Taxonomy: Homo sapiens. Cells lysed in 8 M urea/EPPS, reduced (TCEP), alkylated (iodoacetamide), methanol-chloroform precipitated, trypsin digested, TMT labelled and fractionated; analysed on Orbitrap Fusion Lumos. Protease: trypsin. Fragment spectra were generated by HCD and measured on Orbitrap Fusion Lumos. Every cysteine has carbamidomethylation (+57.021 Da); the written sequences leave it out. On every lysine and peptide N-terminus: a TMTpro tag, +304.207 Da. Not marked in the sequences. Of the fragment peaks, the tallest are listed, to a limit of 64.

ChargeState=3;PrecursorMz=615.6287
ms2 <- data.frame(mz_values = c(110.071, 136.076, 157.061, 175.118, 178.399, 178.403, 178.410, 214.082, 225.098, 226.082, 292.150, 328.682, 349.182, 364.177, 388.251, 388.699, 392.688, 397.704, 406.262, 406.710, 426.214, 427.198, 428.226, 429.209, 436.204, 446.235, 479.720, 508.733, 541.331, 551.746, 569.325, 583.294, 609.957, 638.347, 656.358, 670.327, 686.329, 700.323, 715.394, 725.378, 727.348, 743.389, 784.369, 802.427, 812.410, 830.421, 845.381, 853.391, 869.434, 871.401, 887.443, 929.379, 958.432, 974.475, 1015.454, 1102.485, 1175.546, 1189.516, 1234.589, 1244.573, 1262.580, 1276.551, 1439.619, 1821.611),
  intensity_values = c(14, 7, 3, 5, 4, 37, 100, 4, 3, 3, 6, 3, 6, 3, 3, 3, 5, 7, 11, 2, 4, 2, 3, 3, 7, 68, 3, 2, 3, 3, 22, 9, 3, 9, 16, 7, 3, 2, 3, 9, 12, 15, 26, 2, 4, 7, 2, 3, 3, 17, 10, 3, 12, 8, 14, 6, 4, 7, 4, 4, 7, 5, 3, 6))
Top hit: TYSSSGSSGGSHPSSR, probability 0.99
Modifications: only the fixed ones
Formula: C68[13C]7H118N22[15N]2O30
Theoretical neutral mass: 1843.8621 Da
Error: +1.2 ppm
Explained intensity: 68%
Backbone bonds with an ion: 14 of 15
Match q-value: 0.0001
Species: Homo sapiens
Precursor neutral mass: 1843.864 Da
Residues whose order the peaks leave open: none
Assigned peaks:
110.071,imm. H
136.076,imm. Y
175.118,y1
225.098,SH internal
292.150,y5^2
349.182,y3
364.177,y7^2
392.688,y8^2
406.262,b1
427.198,y9-H2O^2
428.226,y4-H2O
429.209,y4-NH3
436.204,y9^2
446.235,y4
479.720,y10^2
541.331,a2
551.746,y12^2
569.325,b2
583.294,y5
609.957,p-NH3^3
638.347,b3-H2O
656.358,b3
670.327,y6
700.323,b12^2
715.394,a4
725.378,b4-H2O
727.348,y7
743.389,b4
784.369,y8
802.427,a5
812.410,b5-H2O
830.421,b5
853.391,y9-H2O
869.434,b6-H2O
871.401,y9
887.443,b6
958.432,y10
974.475,b7
1015.454,y11
1102.485,y12
1175.546,b10
1189.516,y13
1234.589,a11
1244.573,b11-H2O
1262.580,b11
1276.551,y14
1439.619,y15